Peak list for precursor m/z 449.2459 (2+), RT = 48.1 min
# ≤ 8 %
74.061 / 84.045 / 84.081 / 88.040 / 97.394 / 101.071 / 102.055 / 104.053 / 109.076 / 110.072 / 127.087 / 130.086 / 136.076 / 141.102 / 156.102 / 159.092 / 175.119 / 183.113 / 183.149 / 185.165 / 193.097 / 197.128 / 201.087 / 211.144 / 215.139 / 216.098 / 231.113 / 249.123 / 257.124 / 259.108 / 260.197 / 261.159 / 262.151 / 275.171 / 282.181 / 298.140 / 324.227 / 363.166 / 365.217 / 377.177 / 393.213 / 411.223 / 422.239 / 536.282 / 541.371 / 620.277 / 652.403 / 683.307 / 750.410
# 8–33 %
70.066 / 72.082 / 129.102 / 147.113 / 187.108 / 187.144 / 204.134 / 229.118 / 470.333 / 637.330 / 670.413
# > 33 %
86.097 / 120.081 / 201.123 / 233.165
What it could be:
1. FLTNFAGK (99%)
Mods: none
Formula: C43H64N10O11
Precursor mass error: +1.8 ppm
Source protein: Mesencephalic astrocyte-derived neurotrophic factor homolog (PLOB_00041963, A0ABN8PHH4)
Protein's organism: Porites lobata
Order not fixed by the main ion series: none
Explained peaks:
- 74.061: imm T
- 84.081: imm K-NH3
- 86.097: imm L/I
- 120.081: imm F
- 129.102: y1-H2O
- 130.086: y1-NH3
- 147.113: y1
- 187.108: y2-NH3
- 187.144: int. LT-CO
- 197.128: int. LT-H2O
- 204.134: y2
- 215.139: int. LT
- 216.098: int. TN
- 233.165: a2
- 261.159: b2
- 275.171: y3
- 363.166: int. TNF
- 422.239: y4
- 536.282: y5
- 637.330: y6
- 750.410: y7

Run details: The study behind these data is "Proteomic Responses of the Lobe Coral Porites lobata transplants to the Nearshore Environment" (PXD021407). The specimen is from Porites lobata. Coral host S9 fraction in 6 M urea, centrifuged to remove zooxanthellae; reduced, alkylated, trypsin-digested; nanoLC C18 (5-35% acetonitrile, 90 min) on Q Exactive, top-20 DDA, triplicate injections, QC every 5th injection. Experimental condition: material: coral fragment; extract: host S9 post-mitochondrial protein fraction, tryptic digest. Peptides were produced with trypsin as the protease. Setup: Q Exactive, HCD.